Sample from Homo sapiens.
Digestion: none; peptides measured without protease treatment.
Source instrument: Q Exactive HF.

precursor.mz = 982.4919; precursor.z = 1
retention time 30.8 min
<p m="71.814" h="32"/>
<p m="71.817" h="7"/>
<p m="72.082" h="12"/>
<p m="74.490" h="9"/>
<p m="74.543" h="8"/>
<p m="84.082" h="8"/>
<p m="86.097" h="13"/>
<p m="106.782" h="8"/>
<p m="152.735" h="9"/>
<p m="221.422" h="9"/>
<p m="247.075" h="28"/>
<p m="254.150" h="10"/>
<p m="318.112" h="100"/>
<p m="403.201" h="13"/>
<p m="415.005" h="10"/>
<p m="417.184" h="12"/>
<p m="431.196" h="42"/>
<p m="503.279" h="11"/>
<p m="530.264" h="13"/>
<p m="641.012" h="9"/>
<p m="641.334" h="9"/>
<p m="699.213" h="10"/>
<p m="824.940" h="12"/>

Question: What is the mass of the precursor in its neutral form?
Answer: From (m/z − 1.00728) × 1 we get 981.485 Da.

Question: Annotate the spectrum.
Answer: 247.075 b2, 318.112 b3, 431.196 b4, 530.264 b5, 403.201 a4, 72.082 Imm-V, 86.097 Imm-L/I

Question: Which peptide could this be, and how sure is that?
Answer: DMALVATVY, probable, 95%

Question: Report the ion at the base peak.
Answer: The ion observed at m/z 318.112 is b3. It represents the first 3 residues (DMA), charge 1+.

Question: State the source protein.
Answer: Pre-rRNA-processing protein TSR1 homolog (TSR1, Q2NL82), residues 647 to 655.